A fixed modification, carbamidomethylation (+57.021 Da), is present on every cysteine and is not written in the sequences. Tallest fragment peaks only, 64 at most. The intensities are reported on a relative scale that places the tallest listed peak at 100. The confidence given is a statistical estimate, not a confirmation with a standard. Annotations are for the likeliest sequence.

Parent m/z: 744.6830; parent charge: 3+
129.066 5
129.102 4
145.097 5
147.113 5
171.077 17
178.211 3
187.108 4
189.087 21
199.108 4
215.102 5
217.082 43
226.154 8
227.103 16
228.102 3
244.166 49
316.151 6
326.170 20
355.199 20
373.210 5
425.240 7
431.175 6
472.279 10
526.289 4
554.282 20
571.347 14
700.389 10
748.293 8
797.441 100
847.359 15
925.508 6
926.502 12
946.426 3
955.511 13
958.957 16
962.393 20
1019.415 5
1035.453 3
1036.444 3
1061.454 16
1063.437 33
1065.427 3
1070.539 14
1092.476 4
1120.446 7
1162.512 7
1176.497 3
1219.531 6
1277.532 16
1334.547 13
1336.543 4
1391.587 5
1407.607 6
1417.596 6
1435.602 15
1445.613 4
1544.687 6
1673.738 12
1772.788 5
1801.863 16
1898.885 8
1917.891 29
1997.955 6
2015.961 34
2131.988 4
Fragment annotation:
147.11: y1
244.17: y2
373.21: y3
187.11: y3^2
472.28: y4
571.35: y5
700.39: y6
797.44: y7
955.51: y9
1070.54: y10
1801.86: y16
958.96: y17^2
2015.96: y18
217.08: b2
316.15: b3
431.18: b4
1063.44: b9
1162.51: b10
1277.53: b11
1334.55: b12
1435.60: b13
129.10: y1-H2O
226.15: y2-H2O
355.20: y3-H2O
1898.89: y17-H2O
1997.96: y18-H2O
1417.60: b13-H2O
189.09: a2
1407.61: a13
199.11: internal TP
215.10: internal DV
227.10: internal PE
326.17: internal PEV
425.24: internal PEVV
554.28: internal PEVVE
Match: TDVDMDRTEVN(deam)GTPEVVEPK (very high, 99%)
Modifications: deamidation on N11
Elemental formula: C92H150N24O38S
Explained intensity: 73%
Cleavages seen: 14 of 19
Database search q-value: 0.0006
Source protein: Uncharacterized protein LOC113505176 (LOC113505176, A0A7E5WTE2)
Location: 69-88
Precursor neutral mass: 2231.027 Da
Order not fixed by the main ion series: T1-D2, M5-E9

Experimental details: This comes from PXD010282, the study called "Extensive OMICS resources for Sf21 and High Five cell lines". The study's record names Spodoptera frugiperda and Trichoplusia ni. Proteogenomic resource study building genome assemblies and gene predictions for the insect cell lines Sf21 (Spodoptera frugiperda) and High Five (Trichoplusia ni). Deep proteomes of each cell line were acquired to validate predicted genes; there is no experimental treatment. Recorded for this sample: strain: High Five; material: cells; extract: tryptic peptides, high pH reversed-phase prefractionated; method: MaxQuant Andromeda peak list, HCD FTMS. Proteolysis was carried out with trypsin. Note that fragments of known charge are reported as if singly charged.